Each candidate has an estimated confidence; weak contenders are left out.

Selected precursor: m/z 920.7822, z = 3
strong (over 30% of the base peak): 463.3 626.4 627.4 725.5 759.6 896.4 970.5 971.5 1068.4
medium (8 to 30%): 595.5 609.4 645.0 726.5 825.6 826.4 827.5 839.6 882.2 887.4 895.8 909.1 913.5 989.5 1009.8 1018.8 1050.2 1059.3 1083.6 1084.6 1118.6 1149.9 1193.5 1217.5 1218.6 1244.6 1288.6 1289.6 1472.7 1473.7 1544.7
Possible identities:
1) DK[+229.1629]EEEEEVAGGDC[+57.0215]IGSTVYSK[+229.1629]	99%
Mass error: +1.3 ppm | Explained intensity: 81% | Bond coverage: 13 of 20 | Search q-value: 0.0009 | Protein match: Protein SAAL1 (SAAL1, Q96ER3) | Position in protein: 13-33 | Precursor neutral mass: 2759.325 Da | Order not shown by the fragments: D1-E6, G10-D12
Explained peaks: y7 970.5, y3 626.4, y7 isotope 971.5, b18^2 1068.4, b12^2 759.6, b14^2 896.4, y3 isotope 627.4, y4 725.5, y2 463.3, y5 826.4, b17^2 1018.8, y12 1472.7, y12 isotope 1473.7, b19^2 1149.9, b13^2 839.6, y4 isotope 726.5, y5 isotope 827.5, b7 1118.6, b9^2 645.0, b8 1217.5, b20^2 1193.5, b9 1288.6, b8 isotope 1218.6, b14-NH3^2 or b14-H2O^2 887.4, y8 1083.6, b8^2 609.4, y6 913.5, b6 989.5

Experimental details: Taxonomy: Homo sapiens. The sample: run type: fraction series; strain: Jurkat; material: cells; health: T-cell acute lymphoblastic leukemia cell line; time: 4 hours; tmt channels: vehicle (DMSO) x3, ALV1 1 µM, ALV2 1 µM; fraction: 2. Digestion protease: trypsin. The instrument in this experiment was Orbitrap Fusion Lumos; ions were fragmented by CID. Expect fragment mass errors of up to 0.5 m/z.